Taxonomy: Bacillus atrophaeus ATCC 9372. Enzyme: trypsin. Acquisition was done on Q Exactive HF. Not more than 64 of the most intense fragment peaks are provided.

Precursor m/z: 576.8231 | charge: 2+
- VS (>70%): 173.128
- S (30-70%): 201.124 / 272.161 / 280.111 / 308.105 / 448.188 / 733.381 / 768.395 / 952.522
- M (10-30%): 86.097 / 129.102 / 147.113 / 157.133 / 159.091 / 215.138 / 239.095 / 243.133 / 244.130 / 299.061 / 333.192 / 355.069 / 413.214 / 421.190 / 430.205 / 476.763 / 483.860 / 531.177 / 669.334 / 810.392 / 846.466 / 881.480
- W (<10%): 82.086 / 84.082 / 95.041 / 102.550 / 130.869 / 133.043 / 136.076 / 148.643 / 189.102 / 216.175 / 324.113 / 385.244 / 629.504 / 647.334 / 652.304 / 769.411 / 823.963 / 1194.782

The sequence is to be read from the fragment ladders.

For the precursor at m/z 576.8231 in charge state 2+, the neutral mass is 1151.632 Da.

y series, read from the C-terminus, beginning at water plus a proton (19.018):
y1 147.113: +128.095 = K
y3 413.214: +266.101 = tentatively E + H, order unknown
y5 669.334: +256.120 = a gap consistent with Q + Q
y6 768.395: +99.061 = V
y7 881.480: +113.085 = L/I
y8 952.522: +71.042 = A
The gap from the last y ion to the whole peptide (MH+) is 200.12, which corresponds to tentatively L/I + S, or T + V, order unknown

Start at 1.007 (a proton) and follow the b series from the N-terminus:
b2 201.124: +200.117 = tentatively L/I + S, or T + V, order unknown
b3 272.161: +71.037 = A
b4 385.244: +113.083 = L/I

These singly charged ions give only part of the sequence: [200.117]ALV[256.120][266.101]K. Each L may be isoleucine.

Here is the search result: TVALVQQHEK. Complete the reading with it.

200.117 Da is TV, whose residues add up to 200.116.
256.120 Da is QQ, whose residues add up to 256.117.
266.101 Da is HE, whose residues add up to 266.102.
Total: 1151.630 Da calculated, 1151.632 Da from the precursor.

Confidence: 99%
Peak annotations:
- y1, 147.113
- y3, 413.214
- y5, 669.334
- y6, 768.395
- y7, 881.480
- y8, 952.522
- y8++, 476.763
- b2, 201.124
- b3, 272.161
- b4, 385.244
- y1-H2O, 129.102
- y5-NH3, 652.304
- a2, 173.128
- imm K-NH3, 84.082
- imm L/I, 86.097